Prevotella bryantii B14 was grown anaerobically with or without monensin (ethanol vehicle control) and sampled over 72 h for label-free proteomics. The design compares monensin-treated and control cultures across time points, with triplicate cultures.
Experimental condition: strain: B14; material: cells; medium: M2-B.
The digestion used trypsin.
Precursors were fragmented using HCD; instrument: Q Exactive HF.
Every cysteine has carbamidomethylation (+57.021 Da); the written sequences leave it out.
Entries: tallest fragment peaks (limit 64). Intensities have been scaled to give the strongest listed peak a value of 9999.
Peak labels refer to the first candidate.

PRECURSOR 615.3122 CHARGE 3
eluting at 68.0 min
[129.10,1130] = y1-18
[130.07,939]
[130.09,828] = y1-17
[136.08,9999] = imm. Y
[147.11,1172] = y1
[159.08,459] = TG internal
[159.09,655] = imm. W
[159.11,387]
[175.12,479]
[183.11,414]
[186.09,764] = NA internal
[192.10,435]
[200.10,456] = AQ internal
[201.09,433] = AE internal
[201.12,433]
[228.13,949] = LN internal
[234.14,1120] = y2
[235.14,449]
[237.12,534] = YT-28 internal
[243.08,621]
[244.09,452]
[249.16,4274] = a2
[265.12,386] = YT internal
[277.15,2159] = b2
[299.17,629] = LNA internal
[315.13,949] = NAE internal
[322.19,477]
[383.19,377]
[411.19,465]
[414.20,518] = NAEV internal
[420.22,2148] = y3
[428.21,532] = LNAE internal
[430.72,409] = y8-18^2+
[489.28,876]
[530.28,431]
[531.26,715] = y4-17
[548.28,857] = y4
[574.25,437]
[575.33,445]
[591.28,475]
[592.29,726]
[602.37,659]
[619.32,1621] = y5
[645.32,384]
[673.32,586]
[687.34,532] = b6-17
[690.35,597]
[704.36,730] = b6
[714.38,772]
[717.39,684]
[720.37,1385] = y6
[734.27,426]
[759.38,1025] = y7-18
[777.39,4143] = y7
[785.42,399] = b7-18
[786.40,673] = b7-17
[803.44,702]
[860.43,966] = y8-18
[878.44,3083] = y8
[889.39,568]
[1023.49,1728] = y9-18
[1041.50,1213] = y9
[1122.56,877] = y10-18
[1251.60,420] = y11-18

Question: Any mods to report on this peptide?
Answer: No, none to report.

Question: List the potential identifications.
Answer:
1. LYLNAEVYTGTAQWSK (prob. 0.99)

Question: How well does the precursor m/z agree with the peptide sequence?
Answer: The m/z calculates to 615.3123, so the error is -0.2 ppm.

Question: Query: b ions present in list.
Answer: b2 and b6.